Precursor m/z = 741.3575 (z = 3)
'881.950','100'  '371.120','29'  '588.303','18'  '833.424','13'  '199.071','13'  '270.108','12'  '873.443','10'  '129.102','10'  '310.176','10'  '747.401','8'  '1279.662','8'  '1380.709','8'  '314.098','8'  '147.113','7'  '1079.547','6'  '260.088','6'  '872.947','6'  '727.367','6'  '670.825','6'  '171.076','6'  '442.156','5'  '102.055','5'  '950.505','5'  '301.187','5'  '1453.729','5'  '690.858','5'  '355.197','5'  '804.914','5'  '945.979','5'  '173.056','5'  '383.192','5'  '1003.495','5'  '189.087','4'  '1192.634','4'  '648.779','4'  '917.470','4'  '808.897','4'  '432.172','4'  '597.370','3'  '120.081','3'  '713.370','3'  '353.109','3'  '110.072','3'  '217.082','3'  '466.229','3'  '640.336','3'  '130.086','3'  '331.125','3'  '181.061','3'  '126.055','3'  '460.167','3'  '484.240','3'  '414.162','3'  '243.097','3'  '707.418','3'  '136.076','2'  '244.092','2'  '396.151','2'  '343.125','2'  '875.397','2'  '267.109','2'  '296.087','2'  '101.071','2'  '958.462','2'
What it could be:
#1 ESDGAPGDLTSLENERQIYK (prob. 99%)
Mods: none | Elemental formula: C93H148N26O37 | Precursor error: +0.4 ppm | Share of listed intensity explained: 81% | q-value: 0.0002 | Organism: Homo sapiens | Residues the ladder does not order: E1-S2, N14-E15, R16-I18
Annotation:
'881.950','100'(y15²⁺)  '371.120','29'(b4-H2O)  '588.303','18'(y9-NH3²⁺)  '833.424','13'(y14²⁺)  '199.071','13'(b2-H2O)  '270.108','12'(PGD internal)  '873.443','10'(y15-NH3²⁺)  '129.102','10'(y1-H2O)  '310.176','10'(y2)  '747.401','8'(y12²⁺)  '1279.662','8'(y10)  '1380.709','8'(y11)  '314.098','8'(b3-H2O)  '147.113','7'(y1)  '1079.547','6'(y8)  '260.088','6'(SDG internal)  '872.947','6'(y15-H2O²⁺)  '727.367','6'(?)  '670.825','6'(?)  '171.076','6'(?)  '442.156','5'(b5-H2O)  '102.055','5'(a1)  '950.505','5'(y7)  '301.187','5'(?)  '1453.729','5'(?)  '690.858','5'(y11²⁺)  '355.197','5'(?)  '804.914','5'(y13²⁺)  '945.979','5'(y17²⁺)  '173.056','5'(DG internal)  '383.192','5'(PGDL internal)  '1003.495','5'(y18²⁺)  '189.087','4'(a2)  '1192.634','4'(y9)  '648.779','4'(?)  '917.470','4'(y16²⁺)  '808.897','4'(?)  '432.172','4'(a5)  '597.370','3'(?)  '120.081','3'(?)  '713.370','3'(?)  '353.109','3'(?)  '110.072','3'(?)  '217.082','3'(b2)  '466.229','3'(?)  '640.336','3'(y10²⁺)  '130.086','3'(y1-NH3)  '331.125','3'(SDGA internal)  '181.061','3'(?)  '126.055','3'(?)  '460.167','3'(b5)  '484.240','3'(PGDLT internal)  '414.162','3'(?)  '243.097','3'(?)  '707.418','3'(y5)  '136.076','2'(imm(Y))  '244.092','2'(EN internal)  '396.151','2'(?)  '343.125','2'(?)  '875.397','2'(?)  '267.109','2'(?)  '296.087','2'(?)  '101.071','2'(imm(Q))  '958.462','2'(?)

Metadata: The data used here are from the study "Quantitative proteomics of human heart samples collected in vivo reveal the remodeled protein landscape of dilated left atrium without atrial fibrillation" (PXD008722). The sample was obtained from Homo sapiens. Sample conditions: material: right atrium biopsy; clinical group: mitral valve regurgitation; fraction: 7. Proteins were subjected to digestion with trypsin. Recorded with HCD fragmentation (instrument: Q Exactive).